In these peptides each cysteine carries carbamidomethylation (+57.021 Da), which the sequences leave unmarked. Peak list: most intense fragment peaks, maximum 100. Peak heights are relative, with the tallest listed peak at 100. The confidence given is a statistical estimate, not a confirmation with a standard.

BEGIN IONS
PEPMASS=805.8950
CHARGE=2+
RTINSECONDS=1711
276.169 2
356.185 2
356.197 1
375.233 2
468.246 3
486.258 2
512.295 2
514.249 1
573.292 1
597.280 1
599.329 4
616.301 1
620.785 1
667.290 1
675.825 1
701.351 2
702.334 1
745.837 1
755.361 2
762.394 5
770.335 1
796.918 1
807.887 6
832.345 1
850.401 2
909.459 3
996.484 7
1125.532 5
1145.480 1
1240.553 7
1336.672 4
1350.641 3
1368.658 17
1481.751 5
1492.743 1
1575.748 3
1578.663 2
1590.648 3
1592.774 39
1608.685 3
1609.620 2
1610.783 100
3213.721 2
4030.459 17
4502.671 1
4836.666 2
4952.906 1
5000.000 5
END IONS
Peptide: ELDKESFYSHVTR - 65%; else ELKDESFYSHVTR - 35%
Two adjacent residues could be the other way round.
Precursor neutral mass: 1609.775 Da
Fragment annotation (first sequence):
y2	276.169
y3	375.233
y4	512.295
y5	599.329
y6	762.394
y7	909.459
y8	996.484
y9	1125.532
y11	1368.658
y12	1481.751
b4	486.258
b6	702.334
y11-H2O	1350.641
y11-H2O^2	675.825
b4-H2O	468.246
b5-H2O	597.280
prec	1610.783

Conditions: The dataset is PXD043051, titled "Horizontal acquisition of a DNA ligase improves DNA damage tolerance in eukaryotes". Sample organism: Adineta vaga. Sample conditions: material: whole animal soluble protein extract. enzyme=trypsin. Spectrometer: timsTOF Pro.